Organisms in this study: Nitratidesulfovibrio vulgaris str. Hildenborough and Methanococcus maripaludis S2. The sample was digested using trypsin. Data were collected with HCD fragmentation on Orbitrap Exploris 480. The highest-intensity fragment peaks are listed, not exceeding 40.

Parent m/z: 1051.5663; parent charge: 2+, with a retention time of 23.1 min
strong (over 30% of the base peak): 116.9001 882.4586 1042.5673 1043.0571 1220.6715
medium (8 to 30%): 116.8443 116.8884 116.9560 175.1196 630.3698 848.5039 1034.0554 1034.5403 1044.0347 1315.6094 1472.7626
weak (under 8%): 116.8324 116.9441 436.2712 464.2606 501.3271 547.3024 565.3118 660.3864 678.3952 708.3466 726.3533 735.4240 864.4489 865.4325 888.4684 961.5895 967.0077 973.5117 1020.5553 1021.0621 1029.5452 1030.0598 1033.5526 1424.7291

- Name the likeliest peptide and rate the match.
  #1 GLGVHTLGILSGDHDEAVRR [99%]

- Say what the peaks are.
  175.1196 (y1+) | 436.2712 (a5+) | 464.2606 (b5+) | 501.3271 (y4+) | 547.3024 (b6-H2O+) | 565.3118 (b6+) | 630.3698 (y5+) | 660.3864 (b7-H2O+) | 678.3952 (b7+) | 735.4240 (b8+) | 848.5039 (b9+) | 864.4489 (y7-H2O+) | 865.4325 (y7-NH3+) | 882.4586 (y7+) | 888.4684 (y16++) | 961.5895 (b10+) | 1042.5673 (p-H2O++) | 1043.0571 (p-NH3++) | 1220.6715 (b13+) | 1424.7291 (y13+) | 1472.7626 (b15+)

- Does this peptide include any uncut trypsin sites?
  1 left uncut: after R19.

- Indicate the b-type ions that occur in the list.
  b5, b6, b7, b8, b9, b10, b13 and b15.